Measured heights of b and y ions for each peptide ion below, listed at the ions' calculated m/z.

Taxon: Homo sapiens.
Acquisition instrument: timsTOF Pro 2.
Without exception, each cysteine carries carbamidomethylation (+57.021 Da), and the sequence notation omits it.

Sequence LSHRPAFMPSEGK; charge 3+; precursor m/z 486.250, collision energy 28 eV
259.134 -> 13 (y5^2+)
331.690 -> 26 (b6^2+)
333.177 -> 20 (y3)
338.182 -> 5 (b3)
405.224 -> 21 (b7^2+)
420.209 -> 30 (y4)
470.745 -> 18 (b8^2+)
482.234 -> 19 (y9^2+)
494.283 -> 8 (b4)
517.262 -> 78 (y5)
519.271 -> 20 (b9^2+)
560.284 -> 27 (y10^2+)
562.787 -> 17 (b10^2+)
591.336 -> 11 (b5)
627.308 -> 16 (b11^2+)
628.814 -> 83 (y11^2+)
648.302 -> 39 (y6)
662.373 -> 17 (b6)
672.330 -> 100 (y12^2+)
795.371 -> 6 (y7)
809.442 -> 50 (b7)
866.408 -> 16 (y8)
940.482 -> 27 (b8)
963.460 -> 15 (y9)
1119.562 -> 12 (y10)

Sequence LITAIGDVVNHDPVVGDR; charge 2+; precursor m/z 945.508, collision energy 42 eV
347.167 -> 76 (y3)
399.260 -> 96 (b4)
512.344 -> 28 (b5)
642.357 -> 69 (y6)
684.393 -> 61 (b7)
757.384 -> 100 (y7)
783.461 -> 53 (b8)
882.529 -> 87 (b9)
894.443 -> 55 (y8)
996.572 -> 64 (b10)
1008.486 -> 13 (y9)
1107.554 -> 47 (y10)
1133.631 -> 15 (b11)
1248.658 -> 70 (b12)
1321.650 -> 52 (y12)
1378.671 -> 22 (y13)
1543.848 -> 64 (b15)
1562.792 -> 46 (y15)

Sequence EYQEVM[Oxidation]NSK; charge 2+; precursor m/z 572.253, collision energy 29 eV
293.113 -> 48 (b2)
348.188 -> 24 (y3)
421.172 -> 37 (b3)
495.223 -> 80 (y4)
550.214 -> 14 (b4)
594.292 -> 100 (y5)
649.283 -> 44 (b5)
723.334 -> 81 (y6)
851.393 -> 84 (y7)

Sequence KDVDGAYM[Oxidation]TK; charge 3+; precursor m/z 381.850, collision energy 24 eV
244.129 -> 12 (b2)
248.160 -> 12 (y2)
315.152 -> 11 (y5^2+)
343.198 -> 14 (b3)
395.196 -> 43 (y3)
458.225 -> 24 (b4)
499.218 -> 5 (b9^2+)
515.246 -> 36 (b5)
558.259 -> 100 (y4)
586.283 -> 34 (b6)
629.296 -> 14 (y5)
686.318 -> 19 (y6)
749.346 -> 18 (b7)
801.345 -> 11 (y7)

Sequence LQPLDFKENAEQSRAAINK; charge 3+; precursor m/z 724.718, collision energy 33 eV
242.150 -> 38 (b2)
444.257 -> 33 (y8^2+)
445.277 -> 39 (y4)
544.296 -> 34 (y10^2+)
567.314 -> 55 (b5)
601.318 -> 62 (y11^2+)
714.382 -> 8 (b6)
759.447 -> 39 (y7)
803.421 -> 28 (y14^2+)
860.934 -> 60 (y15^2+)
887.506 -> 9 (y8)
917.476 -> 7 (y16^2+)
966.003 -> 100 (y17^2+)
1013.521 -> 51 (b18^2+)
1016.548 -> 39 (y9)
1201.628 -> 37 (y11)
1330.671 -> 21 (y12)

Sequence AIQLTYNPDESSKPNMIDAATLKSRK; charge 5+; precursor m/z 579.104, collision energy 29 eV
313.187 -> 100 (b3)
366.740 -> 36 (y6^2+)
437.777 -> 50 (y8^2+)
495.291 -> 36 (y9^2+)
518.341 -> 17 (y4)
617.353 -> 35 (y11^2+)
631.425 -> 19 (y5)
674.374 -> 70 (y12^2+)
690.382 -> 15 (b6)
722.901 -> 32 (y13^2+)
732.473 -> 28 (y6)
803.510 -> 29 (y7)
804.425 -> 50 (b7)
874.547 -> 18 (y8)
989.574 -> 13 (y9)
996.015 -> 30 (y18^2+)
1080.518 -> 7 (b20^2+)

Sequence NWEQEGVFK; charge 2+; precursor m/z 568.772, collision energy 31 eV
294.181 -> 50 (y2)
301.130 -> 72 (b2)
430.172 -> 42 (b3)
450.271 -> 46 (y4)
558.231 -> 42 (b4)
579.314 -> 91 (y5)
707.372 -> 75 (y6)
744.295 -> 11 (b6)
836.415 -> 100 (y7)
843.363 -> 55 (b7)
1022.494 -> 38 (y8)